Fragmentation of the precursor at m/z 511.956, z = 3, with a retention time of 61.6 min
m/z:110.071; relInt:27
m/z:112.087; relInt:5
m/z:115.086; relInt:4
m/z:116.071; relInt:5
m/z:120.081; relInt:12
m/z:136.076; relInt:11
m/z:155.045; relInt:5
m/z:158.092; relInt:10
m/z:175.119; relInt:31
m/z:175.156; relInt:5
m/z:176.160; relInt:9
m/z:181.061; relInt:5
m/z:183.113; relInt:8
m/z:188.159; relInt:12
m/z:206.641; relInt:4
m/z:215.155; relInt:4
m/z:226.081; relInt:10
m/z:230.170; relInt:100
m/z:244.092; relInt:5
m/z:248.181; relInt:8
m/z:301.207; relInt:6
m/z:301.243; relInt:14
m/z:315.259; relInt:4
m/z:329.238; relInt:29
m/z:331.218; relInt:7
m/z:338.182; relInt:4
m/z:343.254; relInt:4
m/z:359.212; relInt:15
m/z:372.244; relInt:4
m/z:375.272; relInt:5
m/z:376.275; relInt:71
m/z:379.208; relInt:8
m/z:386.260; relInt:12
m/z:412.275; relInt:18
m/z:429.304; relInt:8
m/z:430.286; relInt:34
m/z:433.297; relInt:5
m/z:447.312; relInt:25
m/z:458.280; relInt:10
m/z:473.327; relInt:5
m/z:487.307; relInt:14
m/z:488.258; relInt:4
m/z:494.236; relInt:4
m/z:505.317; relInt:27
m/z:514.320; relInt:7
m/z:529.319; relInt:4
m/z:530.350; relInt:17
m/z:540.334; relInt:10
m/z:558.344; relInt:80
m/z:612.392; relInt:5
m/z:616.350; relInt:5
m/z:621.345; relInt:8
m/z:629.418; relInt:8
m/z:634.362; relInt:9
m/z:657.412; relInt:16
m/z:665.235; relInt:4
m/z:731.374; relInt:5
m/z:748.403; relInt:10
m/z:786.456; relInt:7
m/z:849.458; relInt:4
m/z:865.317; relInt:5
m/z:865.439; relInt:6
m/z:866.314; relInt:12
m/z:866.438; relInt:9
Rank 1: [+229.1629]-VTQVENEEK[+229.1629]
Chance of being right: 99%
Modifications: a TMT 6/10/11-plex tag on the N-terminus and a TMT 6/10/11-plex tag on K9
Chemical formula: C60[13C]8H114N14[15N]2O23
Calculated monoisotopic mass: 1532.8452 Da
Matched intensity: 58%
Bonds covered: 8 of 8
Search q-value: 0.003
From protein: Nuclear envelope integral membrane protein 1 (NEMP1, O14524)
Measured neutral mass: 1532.846 Da
Peak annotations: 376.28 (y1), 505.32 (y2), 634.36 (y3), 748.40 (y4), 329.24 (b1), 430.29 (b2), 558.34 (b3), 657.41 (b4), 786.46 (b5), 487.31 (y2-H2O), 616.35 (y3-H2O), 731.37 (y4-NH3), 412.28 (b2-H2O), 540.33 (b3-H2O), 301.24 (a1), 530.35 (a3), 629.42 (a4), 226.08 (int. EN-H2O), 244.09 (int. EN), 230.17 (intact tag)

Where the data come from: The biological source of the sample is Homo sapiens. Proteins were cut into peptides with trypsin. Instrument | Q Exactive.